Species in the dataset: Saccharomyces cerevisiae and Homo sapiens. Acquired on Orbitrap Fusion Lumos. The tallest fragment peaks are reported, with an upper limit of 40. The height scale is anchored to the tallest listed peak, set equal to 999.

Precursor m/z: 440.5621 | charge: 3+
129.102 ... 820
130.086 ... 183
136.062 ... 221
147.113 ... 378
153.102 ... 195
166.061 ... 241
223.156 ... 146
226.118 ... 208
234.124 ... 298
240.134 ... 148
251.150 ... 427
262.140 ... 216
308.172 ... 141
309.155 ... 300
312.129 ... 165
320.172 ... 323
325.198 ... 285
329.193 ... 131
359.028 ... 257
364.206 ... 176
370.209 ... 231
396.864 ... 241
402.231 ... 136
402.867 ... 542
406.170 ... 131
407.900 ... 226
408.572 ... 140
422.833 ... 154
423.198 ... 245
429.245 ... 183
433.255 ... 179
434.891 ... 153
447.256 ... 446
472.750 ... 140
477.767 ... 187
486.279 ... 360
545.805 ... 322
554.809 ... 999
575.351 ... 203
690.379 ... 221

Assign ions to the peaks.
129.10 = y(1)-H2O, 130.09 = y(1)-NH3, 147.11 = y(1), 223.16 = a(2), 251.15 = b(2), 262.14 = y(2), 320.17 = b(3)-H3PO4, 402.87 = y(10) 3+, 407.90 = precursor-H3PO4 3+, 429.25 = y(4)-H2O, 433.26 = b(4)-H3PO4, 434.89 = precursor-NH3 3+, 447.26 = y(4), 486.28 = y(9)-H3PO4 2+, 554.81 = y(10)-H3PO4 2+, 575.35 = y(5), 690.38 = y(6)

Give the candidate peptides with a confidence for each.
IHS(ph)LVDKGKDK - 99%